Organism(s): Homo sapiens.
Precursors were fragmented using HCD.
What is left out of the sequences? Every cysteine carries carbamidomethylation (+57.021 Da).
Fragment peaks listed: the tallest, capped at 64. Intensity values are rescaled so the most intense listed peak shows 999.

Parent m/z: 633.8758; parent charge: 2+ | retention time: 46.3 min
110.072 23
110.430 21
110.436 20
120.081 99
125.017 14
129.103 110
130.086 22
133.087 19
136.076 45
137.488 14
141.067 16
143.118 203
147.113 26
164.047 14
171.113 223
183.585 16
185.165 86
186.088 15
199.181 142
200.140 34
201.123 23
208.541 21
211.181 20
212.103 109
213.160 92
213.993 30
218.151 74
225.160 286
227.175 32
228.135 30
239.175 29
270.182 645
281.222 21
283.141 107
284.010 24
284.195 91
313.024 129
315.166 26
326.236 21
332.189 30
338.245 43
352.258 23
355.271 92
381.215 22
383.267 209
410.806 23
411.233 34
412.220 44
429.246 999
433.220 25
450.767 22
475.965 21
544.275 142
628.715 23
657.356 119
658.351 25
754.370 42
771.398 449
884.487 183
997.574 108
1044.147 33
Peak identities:
mz,ion
129.103,y1-H2O
130.086,y1-NH3
143.118,a2
147.113,y1
171.113,b2
185.165,int(LV-CO)
186.088,int(NA)
199.181,int(LI-CO)
200.140,y2-H2O
201.123,y2-NH3
212.103,int(PN)
213.160,int(LV)
218.151,y2
227.175,int(LI)
228.135,int(IN)
270.182,b3
283.141,int(PNA)
315.166,y3-NH3
332.189,y3
355.271,a4
383.267,b4
411.233,y4-H2O
412.220,y4-NH3
429.246,y4
544.275,y5
657.356,y6
754.370,y7-NH3
771.398,y7
884.487,y8
997.574,y9
Best hit: GLVLINIDPNAK (99%)
Mods: none | Molecular formula: C57H99N15O17 | Monoisotopic mass: 1265.7343 Da | Explained intensity: 78% | Species: Homo sapiens